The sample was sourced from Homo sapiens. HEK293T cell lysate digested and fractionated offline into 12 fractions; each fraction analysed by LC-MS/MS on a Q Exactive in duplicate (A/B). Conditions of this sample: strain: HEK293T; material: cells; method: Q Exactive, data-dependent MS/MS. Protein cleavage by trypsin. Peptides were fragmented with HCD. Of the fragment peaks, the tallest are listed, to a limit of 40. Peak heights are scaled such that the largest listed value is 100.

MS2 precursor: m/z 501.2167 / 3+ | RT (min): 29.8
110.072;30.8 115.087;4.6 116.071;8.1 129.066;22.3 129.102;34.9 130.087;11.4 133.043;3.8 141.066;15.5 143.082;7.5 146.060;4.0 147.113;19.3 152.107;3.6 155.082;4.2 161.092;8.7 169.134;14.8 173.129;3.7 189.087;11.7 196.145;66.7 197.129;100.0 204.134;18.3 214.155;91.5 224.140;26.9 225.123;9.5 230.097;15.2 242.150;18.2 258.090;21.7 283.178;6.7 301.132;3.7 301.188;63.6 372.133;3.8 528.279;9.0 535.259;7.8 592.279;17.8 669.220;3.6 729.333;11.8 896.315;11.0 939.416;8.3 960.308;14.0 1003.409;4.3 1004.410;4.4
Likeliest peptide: QLPC[Carbamidomethyl]NC[Carbamidomethyl]HGSM[Oxidation]PGK (prob. 0.99)
Mods: carbamidomethylation on C4, carbamidomethylation on C6 and oxidation on M10
Elemental formula: C59H96N20O20S3
Theoretical neutral mass: 1500.6272 Da
Explained intensity: 60%
From protein: tRNA (guanine(27)-N(2))-dimethyltransferase (TRMT1L, Q7Z2T5)
Species: Homo sapiens
Peak annotations:
110.072;30.8 [imm. H] 115.087;4.6 [?] 116.071;8.1 [?] 129.066;22.3 [?] 129.102;34.9 [y_1-18] 130.087;11.4 [y_1-17] 133.043;3.8 [imm. C(cam)] 141.066;15.5 [?] 143.082;7.5 [?] 146.060;4.0 [?] 147.113;19.3 [y_1] 152.107;3.6 [?] 155.082;4.2 [internal PG] 161.092;8.7 [?] 169.134;14.8 [?] 173.129;3.7 [?] 189.087;11.7 [?] 196.145;66.7 [?] 197.129;100.0 [?] 204.134;18.3 [y_2] 214.155;91.5 [a_2] 224.140;26.9 [b_2-18] 225.123;9.5 [b_2-17] 230.097;15.2 [internal PC[Carbamidomethyl]-28] 242.150;18.2 [b_2] 258.090;21.7 [internal PC[Carbamidomethyl]] 283.178;6.7 [y_3-18] 301.132;3.7 [?] 301.188;63.6 [y_3] 372.133;3.8 [internal PC[Carbamidomethyl]N] 528.279;9.0 [y_6-64] 535.259;7.8 [y_5] 592.279;17.8 [y_6] 669.220;3.6 [internal PC[Carbamidomethyl]NC[Carbamidomethyl]H] 729.333;11.8 [y_7] 896.315;11.0 [?] 939.416;8.3 [y_9-64] 960.308;14.0 [?] 1003.409;4.3 [y_9] 1004.410;4.4 [y_9 isotope]